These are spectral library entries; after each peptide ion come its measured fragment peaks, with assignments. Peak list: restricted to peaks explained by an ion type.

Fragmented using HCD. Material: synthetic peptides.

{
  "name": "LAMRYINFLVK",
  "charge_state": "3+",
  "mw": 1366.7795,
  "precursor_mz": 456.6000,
  "data": [[120.081, 3, "imm. F"], [129.102, 4, "y1-H2O"], [130.086, 2, "y1-NH3"], [147.113, 6, "y1"], [157.133, 13, "a2"], [185.128, 9, "b2"], [246.181, 4, "y2"], [359.265, 2, "y3"], [375.203, 2, "internal INF"], [450.924, 2, "precursor-NH3 3+"], [505.266, 2, "b8 2+"], [506.333, 3, "y4"], [526.816, 2, "y8 2+"], [583.821, 2, "y9-NH3 2+"], [592.336, 67, "y9 2+"], [619.342, 5, "y10-NH3 2+"], [620.377, 7, "y5"], [627.854, 100, "y10 2+"], [635.334, 4, "b5"], [748.415, 1, "b6"], [862.456, 2, "b7"], [1009.527, 4, "b8"]]
}
Conf.: firm